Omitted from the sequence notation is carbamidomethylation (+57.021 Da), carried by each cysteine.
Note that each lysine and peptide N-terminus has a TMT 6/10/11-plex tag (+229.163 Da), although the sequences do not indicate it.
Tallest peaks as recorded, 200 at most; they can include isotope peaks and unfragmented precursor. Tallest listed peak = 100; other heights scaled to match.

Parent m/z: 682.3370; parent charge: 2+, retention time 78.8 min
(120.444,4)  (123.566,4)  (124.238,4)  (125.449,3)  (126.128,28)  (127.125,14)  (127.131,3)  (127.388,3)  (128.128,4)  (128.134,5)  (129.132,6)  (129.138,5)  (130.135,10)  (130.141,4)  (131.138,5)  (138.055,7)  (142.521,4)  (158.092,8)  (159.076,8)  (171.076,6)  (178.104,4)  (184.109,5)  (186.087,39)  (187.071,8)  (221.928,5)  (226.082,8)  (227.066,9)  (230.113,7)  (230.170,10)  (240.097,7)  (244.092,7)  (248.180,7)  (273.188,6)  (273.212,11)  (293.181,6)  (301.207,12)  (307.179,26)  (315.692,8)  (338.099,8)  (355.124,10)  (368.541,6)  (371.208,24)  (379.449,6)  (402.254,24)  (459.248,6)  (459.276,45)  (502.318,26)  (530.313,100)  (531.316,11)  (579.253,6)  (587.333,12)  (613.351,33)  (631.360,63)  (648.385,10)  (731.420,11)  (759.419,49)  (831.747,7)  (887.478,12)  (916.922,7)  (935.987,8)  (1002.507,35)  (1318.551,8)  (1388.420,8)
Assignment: ATGATQQDANAS
Probability: 99%
Modifications: only the fixed ones
Monoisotopic mass: 1362.6578 Da
Error: +1.2 ppm
Bond coverage: 8 of 11
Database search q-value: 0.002
Protein's organism: Homo sapiens
Observed mass: 1362.659 Da
Cleavage: one end was not made by the enzyme
Residues whose order the peaks leave open: A9-S12
What each peak is:
126.13	reporter ion
127.13	reporter ion
127.13	reporter ion
128.13	reporter ion
128.13	reporter ion
129.13	reporter ion
129.14	reporter ion
130.14	reporter ion
130.14	reporter ion
131.14	reporter ion
158.09	internal-AN-28
159.08	y2-18
186.09	internal-AN
187.07	internal-DA
230.11	internal-TQ
230.17	intact tag
244.09	internal-QD
273.21	a1
301.21	b1
402.25	b2
459.28	b3
502.32	a4
530.31	b4
531.32	b4 iso1
613.35	b5-18
631.36	b5
731.42	a6
759.42	b6
887.48	b7
1002.51	b8

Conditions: Sample: Homo sapiens. The peptides result from digestion with trypsin. For these measurements the instrument was Q Exactive and fragmentation was done by HCD.